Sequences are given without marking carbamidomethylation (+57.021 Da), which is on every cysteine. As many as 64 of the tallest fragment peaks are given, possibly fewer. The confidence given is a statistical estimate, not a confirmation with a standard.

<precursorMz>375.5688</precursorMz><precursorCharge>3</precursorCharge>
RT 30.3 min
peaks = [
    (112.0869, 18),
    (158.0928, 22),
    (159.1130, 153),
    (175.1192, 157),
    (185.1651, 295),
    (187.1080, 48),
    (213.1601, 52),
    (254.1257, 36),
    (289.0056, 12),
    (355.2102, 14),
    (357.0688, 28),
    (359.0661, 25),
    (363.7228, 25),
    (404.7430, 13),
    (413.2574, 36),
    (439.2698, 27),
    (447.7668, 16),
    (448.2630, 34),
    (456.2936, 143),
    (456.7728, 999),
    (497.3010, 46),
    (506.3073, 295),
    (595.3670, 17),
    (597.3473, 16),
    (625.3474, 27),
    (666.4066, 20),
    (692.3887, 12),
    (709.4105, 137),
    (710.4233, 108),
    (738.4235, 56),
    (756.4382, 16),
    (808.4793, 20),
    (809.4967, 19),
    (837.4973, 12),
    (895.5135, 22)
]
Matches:
1. LVSVNRPALR | very strong
Modifications: none | Calculated monoisotopic mass: 1123.6826 Da | Error: +1.8 ppm | Matched intensity: 88% | Backbone bonds with an ion: 7 of 9 | From protein: Cadherin-related family member 5 (CDHR5, Q9HBB8) | Precursor neutral mass: 1123.685 Da
Interpreted peaks:
112.0869: imm. R-NH3
158.0928: y(1)-NH3
159.1130: int. VS-CO
175.1192: y(1)
185.1651: a(2)
187.1080: int. VS
213.1601: b(2)
355.2102: y(6)-NH3++
363.7228: y(6)++
404.7430: y(7)-NH3++
413.2574: y(7)++
439.2698: y(4)-NH3
447.7668: y(8)-H2O++
448.2630: y(8)-NH3++
456.2936: y(4)
456.7728: y(8)++
497.3010: y(9)-H2O++
506.3073: y(9)++
595.3670: y(5)-NH3
709.4105: y(6)-NH3
808.4793: y(7)-NH3
809.4967: a(8)
837.4973: b(8)
895.5135: y(8)-NH3

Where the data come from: The sample was taken from Homo sapiens. Peptides were fragmented with HCD.